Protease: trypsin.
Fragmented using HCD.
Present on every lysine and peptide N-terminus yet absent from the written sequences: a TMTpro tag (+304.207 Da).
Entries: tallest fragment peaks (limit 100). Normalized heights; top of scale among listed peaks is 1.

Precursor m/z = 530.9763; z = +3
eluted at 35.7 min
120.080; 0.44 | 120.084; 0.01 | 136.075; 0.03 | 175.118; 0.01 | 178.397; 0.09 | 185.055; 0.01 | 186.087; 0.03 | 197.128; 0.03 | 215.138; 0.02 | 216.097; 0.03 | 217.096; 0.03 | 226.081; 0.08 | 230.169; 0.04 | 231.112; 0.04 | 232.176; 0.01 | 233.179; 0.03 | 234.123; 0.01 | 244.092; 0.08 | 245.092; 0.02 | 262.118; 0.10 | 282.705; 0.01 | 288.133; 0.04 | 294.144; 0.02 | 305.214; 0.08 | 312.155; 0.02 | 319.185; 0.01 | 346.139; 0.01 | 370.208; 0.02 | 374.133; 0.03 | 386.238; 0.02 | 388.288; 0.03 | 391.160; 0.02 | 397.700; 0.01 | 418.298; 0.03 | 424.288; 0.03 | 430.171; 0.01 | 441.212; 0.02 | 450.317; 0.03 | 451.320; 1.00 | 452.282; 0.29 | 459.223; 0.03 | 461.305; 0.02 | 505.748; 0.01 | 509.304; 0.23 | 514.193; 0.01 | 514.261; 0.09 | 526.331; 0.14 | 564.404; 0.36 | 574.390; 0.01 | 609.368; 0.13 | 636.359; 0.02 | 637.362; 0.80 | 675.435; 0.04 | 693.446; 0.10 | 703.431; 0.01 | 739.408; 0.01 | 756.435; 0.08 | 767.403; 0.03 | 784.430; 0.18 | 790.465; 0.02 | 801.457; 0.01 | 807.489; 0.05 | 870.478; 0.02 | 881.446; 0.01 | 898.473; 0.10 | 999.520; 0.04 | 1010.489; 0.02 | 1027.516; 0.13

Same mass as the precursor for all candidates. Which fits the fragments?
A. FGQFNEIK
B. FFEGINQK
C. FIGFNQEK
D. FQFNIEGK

Chosen: A (FGQFNEIK).

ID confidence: very high, 99%
Fragment matches: 120.08 imm. F, 186.09 internal-GQ, 216.10 internal-NE-CO, 226.08 internal-NE-H2O, 234.12 internal-FN-CO, 244.09 internal-NE, 262.12 internal-FN, 282.71 y2^2+, 305.21 whole tag, 391.16 internal-FNE, 424.29 a1, 451.32 y1, 452.28 b1, 509.30 b2, 564.40 y2, 609.37 a3, 637.36 b3, 675.44 y3-H2O, 693.45 y3, 756.44 a4, 767.40 b4-NH3, 784.43 b4, 790.47 y4-NH3, 807.49 y4, 870.48 a5, 881.45 b5-NH3, 898.47 b5, 999.52 a6, 1010.49 b6-NH3, 1027.52 b6